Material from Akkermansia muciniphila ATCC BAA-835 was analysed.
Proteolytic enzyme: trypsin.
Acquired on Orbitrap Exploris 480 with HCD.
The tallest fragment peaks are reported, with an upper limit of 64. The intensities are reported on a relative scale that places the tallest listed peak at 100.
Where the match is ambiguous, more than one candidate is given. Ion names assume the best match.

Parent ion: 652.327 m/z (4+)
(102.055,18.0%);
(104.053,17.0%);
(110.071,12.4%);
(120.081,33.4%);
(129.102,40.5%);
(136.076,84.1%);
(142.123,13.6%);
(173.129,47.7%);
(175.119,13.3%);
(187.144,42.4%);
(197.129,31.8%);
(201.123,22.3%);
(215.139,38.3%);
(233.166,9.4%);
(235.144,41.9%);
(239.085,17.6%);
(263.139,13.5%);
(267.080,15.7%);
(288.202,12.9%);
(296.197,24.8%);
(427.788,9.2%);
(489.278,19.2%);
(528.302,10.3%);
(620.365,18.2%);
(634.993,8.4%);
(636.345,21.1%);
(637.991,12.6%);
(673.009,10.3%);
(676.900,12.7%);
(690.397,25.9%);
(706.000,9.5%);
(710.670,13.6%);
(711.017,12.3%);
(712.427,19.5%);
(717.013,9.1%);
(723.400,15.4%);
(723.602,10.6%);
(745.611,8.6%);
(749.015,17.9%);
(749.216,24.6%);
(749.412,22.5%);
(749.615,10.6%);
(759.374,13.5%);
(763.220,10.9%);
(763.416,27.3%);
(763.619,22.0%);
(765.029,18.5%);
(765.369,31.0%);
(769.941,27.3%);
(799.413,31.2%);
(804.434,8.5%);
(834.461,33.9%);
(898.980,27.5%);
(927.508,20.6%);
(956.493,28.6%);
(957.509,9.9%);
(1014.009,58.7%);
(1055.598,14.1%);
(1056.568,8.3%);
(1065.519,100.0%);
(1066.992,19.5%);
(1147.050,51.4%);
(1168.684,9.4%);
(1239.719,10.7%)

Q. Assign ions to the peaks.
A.
| m/z | ion |
|---|---|
| 175.119 | y1+ +R |
| 489.278 | y5+ |
| 636.345 | y6+ +F |
| 799.413 | y7+ +Y |
| 927.508 | y8+ +K |
| 1055.598 | y9+ +K |
| 528.302 | y9++ |
| 1168.684 | y10+ +L |
| 1239.719 | y11+ +A |
| 620.365 | y11++ |
| 676.900 | y12++ +L |
| 712.427 | y13++ +A |
| 769.941 | y14++ +D |
| 834.461 | y15++ +E |
| 898.980 | y16++ +E |
| 956.493 | y17++ +D |
| 637.991 | y17+++ |
| 1014.009 | y18++ +D |
| 1065.519 | y19++ +C |
| 710.670 | y19+++ |
| 1147.050 | y20++ +Y |
| 765.029 | y20+++ |
| 215.139 | b2+ +IT |
| 197.129 | b2-H2O+ |
| 296.197 | b3-H2O+ |
| 187.144 | a2+ |
| 173.129 | internal TV-CO |
| 201.123 | internal TV |
| 235.144 | internal VY-CO |
| 239.085 | internal YC-CO |
| 263.139 | internal VY |
| 267.080 | internal YC |
| 102.055 | immonium E |
| 120.081 | immonium F |
| 136.076 | immonium Y |
| 765.369 | y20+++ M+1 |

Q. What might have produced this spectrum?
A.
- ITVYCDDEEDALALKKYFGGTVR, almost certain, 99%

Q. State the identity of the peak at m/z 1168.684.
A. The ion y10+ accounts for m/z 1168.684: the last 10 residues (LKKYFGGTVR), charge 1+.